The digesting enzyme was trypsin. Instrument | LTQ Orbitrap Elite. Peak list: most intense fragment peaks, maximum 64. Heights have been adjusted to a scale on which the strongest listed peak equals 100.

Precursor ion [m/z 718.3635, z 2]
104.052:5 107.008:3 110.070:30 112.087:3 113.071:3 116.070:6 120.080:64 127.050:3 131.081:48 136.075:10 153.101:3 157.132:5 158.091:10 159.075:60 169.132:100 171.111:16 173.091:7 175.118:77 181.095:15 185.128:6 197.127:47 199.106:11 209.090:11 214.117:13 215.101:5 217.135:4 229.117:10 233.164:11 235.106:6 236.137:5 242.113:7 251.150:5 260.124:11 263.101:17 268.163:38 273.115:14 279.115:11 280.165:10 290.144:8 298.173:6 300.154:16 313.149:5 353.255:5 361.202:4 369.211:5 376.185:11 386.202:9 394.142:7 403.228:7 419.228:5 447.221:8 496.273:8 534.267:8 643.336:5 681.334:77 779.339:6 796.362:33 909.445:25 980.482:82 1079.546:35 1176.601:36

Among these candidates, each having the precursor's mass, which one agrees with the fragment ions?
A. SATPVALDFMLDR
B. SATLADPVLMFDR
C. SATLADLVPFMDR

Select A (SATPVALDFMLDR).

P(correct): 99%
Interpreted peaks:
internal PV-CO 169.132
y(8) 980.482
y(1) 175.118
y(5) 681.334
immonium F 120.080
b(2) 159.075
a(2) 131.081
internal PV 197.127
internal PVA 268.163
y(10) 1176.601
y(9) 1079.546
y(6) 796.362
y(7) 909.445
internal DF 263.101
internal VA 171.111
internal ALD 300.154
internal TP-H2O 181.095
y(2)-NH3 273.115
b(3) 260.124
internal FM 279.115
internal LDF 376.185
internal TP 199.106
internal TPV-H2O 280.165
y(1)-NH3 158.091
internal LD 229.117
y(3)-NH3 386.202
y(4) 534.267
y(2) 290.144
internal ALDF 447.221
internal PVALD 496.273
b(3)-H2O 242.113
internal DFM 394.142
internal AT 173.091
y(3) 403.228
y(6)-NH3 779.339
internal TPV 298.173
internal DF-CO 235.106
internal AL 185.128
internal ATPV 369.211
immonium M 104.052
internal PVALDF 643.336
internal AL-CO 157.132
immonium R-NH3 112.087